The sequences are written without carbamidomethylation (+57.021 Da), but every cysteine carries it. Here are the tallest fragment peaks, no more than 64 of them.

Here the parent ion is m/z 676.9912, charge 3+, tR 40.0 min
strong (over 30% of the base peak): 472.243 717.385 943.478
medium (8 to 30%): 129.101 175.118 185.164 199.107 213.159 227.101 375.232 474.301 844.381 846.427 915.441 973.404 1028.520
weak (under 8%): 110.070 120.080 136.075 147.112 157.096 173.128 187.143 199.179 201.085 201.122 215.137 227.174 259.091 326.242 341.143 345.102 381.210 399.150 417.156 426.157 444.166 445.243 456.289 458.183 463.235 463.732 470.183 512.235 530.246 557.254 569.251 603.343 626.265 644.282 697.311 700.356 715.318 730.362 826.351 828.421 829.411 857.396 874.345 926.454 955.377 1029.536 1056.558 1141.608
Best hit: VGDGDLSAEEIPENEVSLR
Estimated confidence: firm
Close rivals: none in contention
Modifications: none
Error: -6.4 ppm
Bonds covered: 13 of 18
Taxon: Homo sapiens
Order taken from the database: V1-G2, D3-D5, S17-L18
Fragment matches:
mz,ion
129.101,a2
157.096,b2
173.128,internal LS-CO
175.118,y1
199.107,internal PE-CO
201.085,internal AE
201.122,internal LS
227.101,internal PE
259.091,internal EE
341.143,internal PEN
345.102,internal GDGD
375.232,y3
417.156,internal SAEE
426.157,b5-H2O
444.166,b5
456.289,y4-H2O
463.235,y8-H2O^2+
463.732,y8-NH3^2+
470.183,internal PENE
472.243,y8^2+
474.301,y4
557.254,b6
569.251,internal PENEV
603.343,y5
644.282,b7
697.311,b8-H2O
700.356,y6-NH3
715.318,b8
717.385,y6
826.351,b9-H2O
828.421,y7-H2O
846.427,y7
926.454,y8-NH3
943.478,y8
973.404,b10
1056.558,y9
Likely interfering peptide: LVILANNCPALR, charge 2, m/z 677.38; its peaks: b2 213.159, b3 326.242, y6 730.362, y8 915.441, y9 1028.520, y10 1141.608

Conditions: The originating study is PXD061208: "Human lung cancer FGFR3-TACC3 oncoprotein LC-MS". The material is from Homo sapiens. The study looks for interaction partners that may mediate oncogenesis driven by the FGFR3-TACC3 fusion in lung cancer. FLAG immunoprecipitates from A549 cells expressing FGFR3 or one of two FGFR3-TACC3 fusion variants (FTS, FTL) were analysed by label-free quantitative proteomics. Sample details: strain: A549; material: cell lysate immunoprecipitate; extract: anti-FLAG immunoprecipitation. The sample was digested using trypsin. Fragmentation was carried out by HCD, with Orbitrap Exploris 480 as the instrument.